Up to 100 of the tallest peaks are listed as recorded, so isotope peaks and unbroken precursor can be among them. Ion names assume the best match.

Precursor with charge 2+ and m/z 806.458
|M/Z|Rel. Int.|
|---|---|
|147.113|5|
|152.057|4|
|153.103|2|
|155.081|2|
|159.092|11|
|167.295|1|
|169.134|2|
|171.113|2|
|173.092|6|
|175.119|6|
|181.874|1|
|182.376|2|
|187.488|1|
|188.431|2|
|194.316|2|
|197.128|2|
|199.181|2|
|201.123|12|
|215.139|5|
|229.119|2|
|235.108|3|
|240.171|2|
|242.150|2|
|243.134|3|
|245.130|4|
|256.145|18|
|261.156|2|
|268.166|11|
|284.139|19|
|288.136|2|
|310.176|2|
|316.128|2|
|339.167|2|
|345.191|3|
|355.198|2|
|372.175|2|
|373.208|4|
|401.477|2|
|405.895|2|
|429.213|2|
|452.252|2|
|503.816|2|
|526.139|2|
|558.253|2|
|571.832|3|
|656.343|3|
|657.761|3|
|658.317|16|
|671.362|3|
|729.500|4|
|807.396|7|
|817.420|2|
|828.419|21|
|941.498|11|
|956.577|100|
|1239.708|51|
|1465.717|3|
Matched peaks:
  147.113 y1 +K
  956.577 y9
  571.832 y10++ +W
  1239.708 y11 +P
  173.092 b2 +AT
  373.208 b4 +IS
  656.343 b6 +PW
  155.081 b2-H2O
  268.166 b3-H2O
  355.198 b4-H2O
  452.252 b5-H2O
  197.128 internal TI-H2O
  201.123 internal IS
  215.139 internal TI
  256.145 internal PW-CO
  284.139 internal PW
  159.092 Imm-W
Candidate: ATISPWPGTTLNLLK (probable)
PTMs: none
Elemental formula: C75H122N18O21
Theoretical neutral mass: 1610.9032 Da
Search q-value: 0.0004
Source protein: Nitric oxide-associated protein 1 (Noa1, Q9JJG9)
Position in protein: 377-391
Protein's organism: Mus musculus
Precursor neutral mass: 1610.901 Da

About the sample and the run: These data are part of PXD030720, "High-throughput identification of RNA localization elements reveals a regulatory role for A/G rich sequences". Sample: Mus musculus. Sample details: material: RNA pull-down eluate from differentiated neuronal cell lysate; extract: desthiobiotinylated RNA affinity purification. Protein digestion was performed with trypsin. Acquired on Q Exactive HF. These are deconvoluted peaks, so an ion of higher charge, the precursor included, can appear at its 1+ m/z.